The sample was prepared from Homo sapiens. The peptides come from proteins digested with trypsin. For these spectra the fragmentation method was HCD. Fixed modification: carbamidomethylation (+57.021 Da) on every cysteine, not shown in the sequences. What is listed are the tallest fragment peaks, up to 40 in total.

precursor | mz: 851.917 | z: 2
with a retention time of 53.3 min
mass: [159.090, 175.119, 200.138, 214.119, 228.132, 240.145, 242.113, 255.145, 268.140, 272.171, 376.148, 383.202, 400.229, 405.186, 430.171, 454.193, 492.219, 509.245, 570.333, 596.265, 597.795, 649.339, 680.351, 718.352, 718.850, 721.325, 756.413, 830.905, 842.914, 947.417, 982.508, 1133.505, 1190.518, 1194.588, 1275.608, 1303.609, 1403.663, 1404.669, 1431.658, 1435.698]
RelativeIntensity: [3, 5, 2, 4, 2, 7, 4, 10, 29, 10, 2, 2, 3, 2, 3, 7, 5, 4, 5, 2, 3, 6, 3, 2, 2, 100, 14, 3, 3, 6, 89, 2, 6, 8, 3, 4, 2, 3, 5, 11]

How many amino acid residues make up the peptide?
Number of residues: 15.

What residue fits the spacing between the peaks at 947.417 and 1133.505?
The observed gap, 186.088, agrees with the residue mass of tryptophan (W), 186.079.

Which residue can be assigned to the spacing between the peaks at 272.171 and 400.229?
The two peaks differ by 128.058; this matches glutamine (Q), residue mass 128.059.

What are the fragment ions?
m/z 159.090: immonium W
m/z 175.119: y1
m/z 240.145: a2
m/z 242.113: PGS internal
m/z 255.145: y2-NH3
m/z 268.140: b2
m/z 272.171: y2
m/z 383.202: y3-NH3
m/z 400.229: y3
m/z 405.186: b4-NH3
m/z 454.193: PGSPD internal
m/z 492.219: b5-NH3
m/z 509.245: b5
m/z 570.333: y5
m/z 597.795: y10 2+
m/z 718.352: y13 2+
m/z 718.850: y13 2+ 13C
m/z 721.325: b7
m/z 756.413: y6
m/z 842.914: precursor-H2O 2+
m/z 947.417: b9
m/z 982.508: y8
m/z 1133.505: b10
m/z 1190.518: b11
m/z 1194.588: y10
m/z 1275.608: a12
m/z 1303.609: b12
m/z 1403.663: a13
m/z 1404.669: a13 13C
m/z 1431.658: b13
m/z 1435.698: y13

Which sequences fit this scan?
(-17.03)-QRPGSPDPEWGLQPR
How sure: 99%

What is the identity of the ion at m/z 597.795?
m/z 597.795: y10 2+, the last 10 residues (PDPEWGLQPR), charge 2+.